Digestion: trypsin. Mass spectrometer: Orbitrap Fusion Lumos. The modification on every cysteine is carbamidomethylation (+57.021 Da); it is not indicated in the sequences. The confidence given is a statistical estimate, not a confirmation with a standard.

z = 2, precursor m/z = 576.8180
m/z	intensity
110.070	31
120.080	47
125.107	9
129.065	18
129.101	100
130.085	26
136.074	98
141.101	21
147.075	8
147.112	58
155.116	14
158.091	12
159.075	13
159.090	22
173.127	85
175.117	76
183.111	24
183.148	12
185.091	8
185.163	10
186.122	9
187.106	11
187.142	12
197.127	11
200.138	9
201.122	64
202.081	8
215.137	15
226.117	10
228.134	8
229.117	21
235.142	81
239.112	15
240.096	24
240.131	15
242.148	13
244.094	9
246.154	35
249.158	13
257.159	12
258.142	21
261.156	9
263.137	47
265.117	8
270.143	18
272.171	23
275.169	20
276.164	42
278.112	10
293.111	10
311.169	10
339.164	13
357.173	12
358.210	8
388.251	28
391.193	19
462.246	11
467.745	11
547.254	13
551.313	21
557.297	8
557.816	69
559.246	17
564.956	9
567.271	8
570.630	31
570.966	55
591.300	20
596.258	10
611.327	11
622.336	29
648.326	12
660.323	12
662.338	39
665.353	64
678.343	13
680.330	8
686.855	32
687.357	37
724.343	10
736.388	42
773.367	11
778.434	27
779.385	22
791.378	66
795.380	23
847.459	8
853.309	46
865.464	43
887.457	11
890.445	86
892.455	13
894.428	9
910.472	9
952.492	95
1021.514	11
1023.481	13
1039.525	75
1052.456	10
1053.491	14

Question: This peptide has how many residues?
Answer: The peptide is 10 residues long.

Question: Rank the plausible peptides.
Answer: LSSSINYLQK
Certainty: almost certain

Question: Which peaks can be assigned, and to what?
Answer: y(1) 147.112, y(2) 275.169, y(3) 388.251, y(4) 551.313, y(5) 665.353, y(6) 778.434, y(7) 865.464, y(8) 952.492, y(9) 1039.525, b(2) 201.122, y(1)-H2O 129.101, y(1)-NH3 130.085, y(2)-H2O 257.159, y(2)-NH3 258.142, y(5)-NH3 648.326, y(7)-H2O 847.459, y(8)-H2O^2 467.745, y(9)-H2O 1021.514, b(2)-H2O 183.111, b(3)-H2O 270.143, b(4)-H2O 357.173, a(2) 173.127, internal-INY 391.193, imm Y 136.074

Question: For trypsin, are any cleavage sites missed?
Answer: Missed sites: 0.

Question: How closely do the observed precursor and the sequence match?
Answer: Computed m/z 576.8166, giving +2.4 ppm error.

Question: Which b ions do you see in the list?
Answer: b2.